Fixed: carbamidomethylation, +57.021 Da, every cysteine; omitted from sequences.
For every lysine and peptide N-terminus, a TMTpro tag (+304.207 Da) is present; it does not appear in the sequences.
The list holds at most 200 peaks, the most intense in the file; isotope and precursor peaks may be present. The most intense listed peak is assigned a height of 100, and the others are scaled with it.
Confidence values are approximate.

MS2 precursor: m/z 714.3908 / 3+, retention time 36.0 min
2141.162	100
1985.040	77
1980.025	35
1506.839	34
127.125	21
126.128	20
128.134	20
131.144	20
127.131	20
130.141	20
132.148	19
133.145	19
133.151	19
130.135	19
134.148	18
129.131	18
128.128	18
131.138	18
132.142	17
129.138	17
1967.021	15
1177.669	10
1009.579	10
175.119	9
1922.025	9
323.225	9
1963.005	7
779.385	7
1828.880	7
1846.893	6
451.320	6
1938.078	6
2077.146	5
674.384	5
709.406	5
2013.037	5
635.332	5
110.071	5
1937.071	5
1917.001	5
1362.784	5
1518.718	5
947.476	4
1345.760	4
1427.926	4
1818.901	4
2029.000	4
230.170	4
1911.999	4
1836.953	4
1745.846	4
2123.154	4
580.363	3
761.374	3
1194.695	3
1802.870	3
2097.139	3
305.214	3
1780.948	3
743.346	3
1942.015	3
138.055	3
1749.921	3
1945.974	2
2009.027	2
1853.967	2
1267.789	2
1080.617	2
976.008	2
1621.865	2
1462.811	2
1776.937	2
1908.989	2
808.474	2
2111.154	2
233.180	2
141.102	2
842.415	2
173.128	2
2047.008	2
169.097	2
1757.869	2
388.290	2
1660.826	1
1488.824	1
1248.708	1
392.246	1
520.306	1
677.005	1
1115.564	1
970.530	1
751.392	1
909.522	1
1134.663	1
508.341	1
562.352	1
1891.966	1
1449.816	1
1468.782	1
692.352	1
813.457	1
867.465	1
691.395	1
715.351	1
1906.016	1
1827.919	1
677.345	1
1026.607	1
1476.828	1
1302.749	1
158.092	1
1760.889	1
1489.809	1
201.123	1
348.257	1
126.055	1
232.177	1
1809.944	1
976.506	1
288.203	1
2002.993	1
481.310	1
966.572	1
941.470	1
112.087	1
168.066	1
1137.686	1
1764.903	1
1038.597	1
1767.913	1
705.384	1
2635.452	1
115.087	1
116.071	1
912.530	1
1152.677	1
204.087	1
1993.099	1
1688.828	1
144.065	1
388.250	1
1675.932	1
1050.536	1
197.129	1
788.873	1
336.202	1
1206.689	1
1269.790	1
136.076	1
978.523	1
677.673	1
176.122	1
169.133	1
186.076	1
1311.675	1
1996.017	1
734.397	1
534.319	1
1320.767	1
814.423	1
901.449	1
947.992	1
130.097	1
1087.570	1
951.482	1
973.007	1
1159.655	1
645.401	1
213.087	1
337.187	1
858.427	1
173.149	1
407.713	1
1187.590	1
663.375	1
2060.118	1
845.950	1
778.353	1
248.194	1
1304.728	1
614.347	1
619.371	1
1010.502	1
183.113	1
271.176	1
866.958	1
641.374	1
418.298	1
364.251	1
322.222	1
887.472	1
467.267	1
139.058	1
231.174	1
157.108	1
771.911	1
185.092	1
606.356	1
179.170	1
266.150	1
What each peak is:
y1 +R 175.12
y2 +L 288.20
y6 674.38
y9 +PVR 1026.61
y11 +PA 1194.70
y13 +PA 1362.78
y14 +S 1449.82
y15 +G 1506.84
y16 +D 1621.87
y17 +Q 1749.92
b1 +S 392.25
b2 +Q 520.31
b3 +D 635.33
b4 +G 692.35
b5 +S 779.39
b7 +PA 947.48
b9 +PA 1115.56
b11 +PV 1311.68
b12++ +R 734.40
b16 1853.97
y1-H2O 157.11
y1-NH3 158.09
y2-NH3 271.18
y7-NH3 813.46
y8-NH3 912.53
y9-NH3 1009.58
y10-NH3 1080.62
y11-NH3 1177.67
y12-NH3 1248.71
y13-NH3 1345.76
y15-H2O 1488.82
y15-NH3 1489.81
y17-NH3++ 866.96
b5-H2O 761.37
b6-H2O 858.43
b16-NH3 1836.95
a1 364.25
a5 751.39
a9 1087.57
p 2141.16
int. PAP 266.15
int. PAPA 337.19
R-NH3 immonium 112.09
cleaved tag 305.21
reporter ion 126.13
reporter ion 127.13
reporter ion 127.13
reporter ion 128.13
reporter ion 128.13
reporter ion 129.13
reporter ion 129.14
reporter ion 130.14
reporter ion 130.14
reporter ion 131.14
reporter ion 131.14
reporter ion 132.14
reporter ion 132.15
reporter ion 133.15
reporter ion 133.15
reporter ion 134.15
y1 iso1 176.12
Suggested sequence: SQDGSPAPAPVRPSTTLR 99%
PTMs: only the fixed ones
Calculated monoisotopic mass: 2140.1561 Da
Precursor error: -2.6 ppm
Share of listed intensity explained: 61%
Bonds covered: 11 of 17
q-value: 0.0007
Neutral mass: 2140.151 Da

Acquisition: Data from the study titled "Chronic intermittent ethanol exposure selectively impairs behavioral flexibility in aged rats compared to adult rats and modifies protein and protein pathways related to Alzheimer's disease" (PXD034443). Sample origin: Rattus norvegicus. The sample: material: hippocampus; time: young adult (8 weeks old at start); tmt mix: ethanol gavage and water gavage rats; fraction: 20. For digestion, trypsin was used. Acquisition was done on Q Exactive HF.